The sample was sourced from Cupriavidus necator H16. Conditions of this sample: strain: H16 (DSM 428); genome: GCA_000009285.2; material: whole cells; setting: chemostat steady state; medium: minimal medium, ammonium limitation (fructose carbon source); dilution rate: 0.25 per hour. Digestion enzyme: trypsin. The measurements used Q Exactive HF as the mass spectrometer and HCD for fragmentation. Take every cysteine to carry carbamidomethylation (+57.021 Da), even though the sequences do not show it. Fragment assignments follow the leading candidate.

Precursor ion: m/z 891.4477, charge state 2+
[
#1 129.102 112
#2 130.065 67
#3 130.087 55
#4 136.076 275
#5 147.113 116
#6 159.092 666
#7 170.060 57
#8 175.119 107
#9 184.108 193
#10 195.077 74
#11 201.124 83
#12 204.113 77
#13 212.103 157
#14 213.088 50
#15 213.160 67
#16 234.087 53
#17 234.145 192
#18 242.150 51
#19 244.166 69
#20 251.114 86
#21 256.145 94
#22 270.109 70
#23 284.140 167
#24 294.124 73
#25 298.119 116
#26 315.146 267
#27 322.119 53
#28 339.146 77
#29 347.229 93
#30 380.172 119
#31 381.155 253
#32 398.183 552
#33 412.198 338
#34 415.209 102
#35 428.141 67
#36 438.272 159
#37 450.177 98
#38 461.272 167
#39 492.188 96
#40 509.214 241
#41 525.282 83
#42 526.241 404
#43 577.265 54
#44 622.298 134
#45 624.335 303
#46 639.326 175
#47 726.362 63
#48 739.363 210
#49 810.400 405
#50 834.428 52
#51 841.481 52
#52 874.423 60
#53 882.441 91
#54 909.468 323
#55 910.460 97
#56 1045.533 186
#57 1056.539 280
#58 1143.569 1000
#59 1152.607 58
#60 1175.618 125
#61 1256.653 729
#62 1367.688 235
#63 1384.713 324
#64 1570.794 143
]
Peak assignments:
147.113,y_1 +K
234.145,y_2 +S
347.229,y_3 +L
461.272,y_4 +N
624.335,y_5 +Y
739.363,y_6 +D
810.400,y_7 +A
909.468,y_8 +V
1056.539,y_9 +F
1143.569,y_10 +S
1256.653,y_11 +I
1384.713,y_12 +Q
1570.794,y_13 +W
834.428,y_14²⁺ +P
212.103,b_2 +NP
398.183,b_3 +W
526.241,b_4 +Q
639.326,b_5 +I
726.362,b_6 +S
129.102,y_1-H2O
130.087,y_1-NH3
1367.688,y_12-NH3
195.077,b_2-NH3
380.172,b_3-H2O
381.155,b_3-NH3
509.214,b_4-NH3
622.298,b_5-NH3
184.108,a_2
882.441,p-H2O²⁺
201.124,int. IS
242.150,int. QI
256.145,int. PW-CO
284.140,int. PW
315.146,int. WQ
412.198,int. PWQ
525.282,int. PWQI
136.076,Y immonium
159.092,W immonium
Assignment: NPWQISFVADYNLSK
Posterior probability: 0.99
Calculated mass: 1780.8784 Da | Intensity explained: 81% | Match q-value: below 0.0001 | From protein: Porin (H16_A3284, Q0K6L3) | Location: 316-330 | Taxon: Cupriavidus necator